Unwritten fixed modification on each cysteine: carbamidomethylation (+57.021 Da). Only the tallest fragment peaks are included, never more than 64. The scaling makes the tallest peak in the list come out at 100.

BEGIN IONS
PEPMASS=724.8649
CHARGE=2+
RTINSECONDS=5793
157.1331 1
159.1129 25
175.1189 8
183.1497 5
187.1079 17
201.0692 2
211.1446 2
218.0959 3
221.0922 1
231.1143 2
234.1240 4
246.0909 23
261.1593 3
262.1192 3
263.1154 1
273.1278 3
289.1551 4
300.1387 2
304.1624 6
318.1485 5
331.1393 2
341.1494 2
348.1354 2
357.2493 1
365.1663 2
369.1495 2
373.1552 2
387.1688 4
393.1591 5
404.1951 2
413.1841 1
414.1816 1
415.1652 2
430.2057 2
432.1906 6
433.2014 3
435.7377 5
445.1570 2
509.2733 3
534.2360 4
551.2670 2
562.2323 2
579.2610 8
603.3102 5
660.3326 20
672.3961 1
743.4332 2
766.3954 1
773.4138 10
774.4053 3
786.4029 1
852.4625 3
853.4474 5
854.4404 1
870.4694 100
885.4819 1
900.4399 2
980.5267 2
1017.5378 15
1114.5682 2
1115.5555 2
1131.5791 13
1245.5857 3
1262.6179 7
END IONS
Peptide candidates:
  SVMNFPIGGIEER, 99%
Modified residues: none
Molecular formula: C63H101N17O20S
Monoisotopic mass: 1447.7129 Da
Precursor mass error: +1.6 ppm
Share of listed intensity explained: 84%
Bonds covered: 10 of 12
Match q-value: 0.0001
Neutral mass: 1447.715 Da
Order taken from the database: S1-V2, G9-I10
Ion assignments: y8 at 870.4694 | a2 at 159.1129 | int(MN) at 246.0909 | y6 at 660.3326 | b2 at 187.1079 | y9 at 1017.5378 | y10 at 1131.5791 | y7 at 773.4138 | y1 at 175.1189 | b5 at 579.2610 | y11 at 1262.6179 | y2 at 304.1624 | b4 at 432.1906 | y8^2+ at 435.7377 | b3 at 318.1485 | int(MNF) at 393.1591 | y5 at 603.3102 | int(PI-CO) at 183.1497 | y8-NH3 at 853.4474 | int(NF-CO) at 234.1240 | y3 at 433.2014 | int(NF) at 262.1192 | y8-H2O at 852.4625 | y11-NH3 at 1245.5857 | int(MN-CO) at 218.0959 | y9^2+ at 509.2733 | a5 at 551.2670 | int(PI) at 211.1446 | b3-H2O at 300.1387 | b4-NH3 at 415.1652 | b5-NH3 at 562.2323 | int(VM) at 231.1143 | a4 at 404.1951 | b4-H2O at 414.1816

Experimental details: The sample was sourced from Bombyx mori. Sample details: material: whole animal; time: egg, freshly laid (white); stage: egg. The enzyme used for digestion was trypsin. Acquisition details: instrument Orbitrap Exploris 480, fragmentation HCD.